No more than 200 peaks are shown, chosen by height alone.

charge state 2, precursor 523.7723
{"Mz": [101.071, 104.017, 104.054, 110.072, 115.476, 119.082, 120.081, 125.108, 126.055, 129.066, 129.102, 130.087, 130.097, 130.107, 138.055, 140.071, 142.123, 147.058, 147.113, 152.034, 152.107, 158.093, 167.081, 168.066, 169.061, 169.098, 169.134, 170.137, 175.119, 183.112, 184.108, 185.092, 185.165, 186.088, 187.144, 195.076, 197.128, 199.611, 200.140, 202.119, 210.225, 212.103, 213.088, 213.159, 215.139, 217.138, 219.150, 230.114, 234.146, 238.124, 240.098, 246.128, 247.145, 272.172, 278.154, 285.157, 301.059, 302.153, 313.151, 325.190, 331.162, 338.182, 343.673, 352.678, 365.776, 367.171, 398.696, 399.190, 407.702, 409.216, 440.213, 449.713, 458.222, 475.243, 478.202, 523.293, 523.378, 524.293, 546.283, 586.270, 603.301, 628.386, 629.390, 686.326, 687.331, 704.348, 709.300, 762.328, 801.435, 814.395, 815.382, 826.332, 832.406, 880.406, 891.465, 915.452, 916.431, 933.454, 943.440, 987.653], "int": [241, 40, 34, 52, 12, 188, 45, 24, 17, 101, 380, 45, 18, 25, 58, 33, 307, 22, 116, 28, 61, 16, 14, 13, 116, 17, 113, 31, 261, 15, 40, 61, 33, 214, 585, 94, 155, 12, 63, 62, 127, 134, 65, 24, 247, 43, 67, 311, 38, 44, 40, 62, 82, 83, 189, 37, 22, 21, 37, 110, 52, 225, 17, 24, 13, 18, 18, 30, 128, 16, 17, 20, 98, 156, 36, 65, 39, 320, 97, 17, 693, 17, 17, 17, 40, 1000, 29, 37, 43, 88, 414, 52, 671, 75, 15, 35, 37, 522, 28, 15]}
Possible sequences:
1. ITQTGAHYR: 99%
PTMs: none
Calculated mass: 1045.5305 Da
Protein: tRNA uridine 5-carboxymethylaminomethyl modification enzyme MnmG (mnmG, P25812)
Protein's organism: Bacillus subtilis
Measured neutral mass: 1045.530 Da
Peptide ends: one end was not made by the enzyme
Residues whose order the peaks leave open: none
Assigned peaks:
- 101.071: immonium Q
- 110.072: immonium H
- 129.066: int. GA
- 158.093: y1-NH3+
- 175.119: y1+
- 187.144: a2+
- 197.128: b2-H2O+
- 202.119: int. TQ-CO
- 212.103: int. TQ-H2O
- 215.139: b2+
- 230.114: int. TQ
- 302.153: y5++
- 313.151: int. TQT-H2O
- 325.190: b3-H2O+
- 331.162: int. TQT
- 338.182: y2+
- 343.673: y6-H2O++
- 352.678: y6++
- 367.171: int. TGAH
- 407.702: y7-H2O++
- 475.243: y3+
- 546.283: y4+
- 586.270: y5-NH3+
- 603.301: y5+
- 704.348: y6+
- 814.395: y7-H2O+
- 815.382: y7-NH3+
- 832.406: y7+
- 915.452: y8-H2O+
- 916.431: y8-NH3+
- 933.454: y8+

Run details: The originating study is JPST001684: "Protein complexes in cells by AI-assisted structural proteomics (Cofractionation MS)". The sample was prepared from Bacillus subtilis subsp. subtilis str. 168. Sample conditions: strain: 168. The peptides result from digestion with trypsin. What were the spectra measured on? Q Exactive.